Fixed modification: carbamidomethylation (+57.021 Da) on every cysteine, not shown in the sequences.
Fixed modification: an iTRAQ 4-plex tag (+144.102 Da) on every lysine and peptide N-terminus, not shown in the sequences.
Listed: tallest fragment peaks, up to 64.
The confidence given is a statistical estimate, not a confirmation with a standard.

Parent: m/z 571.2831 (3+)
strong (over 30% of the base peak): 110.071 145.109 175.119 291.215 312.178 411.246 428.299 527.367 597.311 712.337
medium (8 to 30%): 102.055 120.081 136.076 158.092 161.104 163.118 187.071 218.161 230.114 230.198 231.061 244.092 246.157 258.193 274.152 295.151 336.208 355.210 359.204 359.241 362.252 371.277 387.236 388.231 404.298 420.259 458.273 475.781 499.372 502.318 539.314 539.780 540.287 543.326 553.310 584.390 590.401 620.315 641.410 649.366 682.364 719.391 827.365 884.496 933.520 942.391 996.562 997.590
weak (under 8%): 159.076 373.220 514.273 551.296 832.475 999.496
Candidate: ILGVGGEDDDGEVHR (near certain)
Intensity explained: 57% | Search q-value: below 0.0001 | Observed mass: 1710.827 Da | Residues whose order the peaks leave open: none
Labelled peaks:
* 102.055 = immonium E
* 110.071 = immonium H
* 145.109 = whole tag
* 158.092 = y1-NH3
* 159.076 = internal GE-CO
* 175.119 = y1
* 187.071 = internal GE
* 230.198 = a1
* 231.061 = internal DD
* 244.092 = internal GGE
* 258.193 = b1
* 295.151 = y2-NH3
* 312.178 = y2
* 371.277 = b2
* 411.246 = y3
* 428.299 = b3
* 499.372 = a4
* 527.367 = b4
* 540.287 = y4
* 584.390 = b5
* 597.311 = y5
* 641.410 = b6
* 712.337 = y6
* 827.365 = y7
* 942.391 = y8

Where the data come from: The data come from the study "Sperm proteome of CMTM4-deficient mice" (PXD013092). Taxon: Mus musculus. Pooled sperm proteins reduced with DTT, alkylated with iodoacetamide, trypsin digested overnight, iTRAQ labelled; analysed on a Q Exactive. Conditions of this sample: material: sperm; itraq mix: Cmtm4 knockout and wild type. Protease used: trypsin. The mass spectrometer used for acquisition was Q Exactive.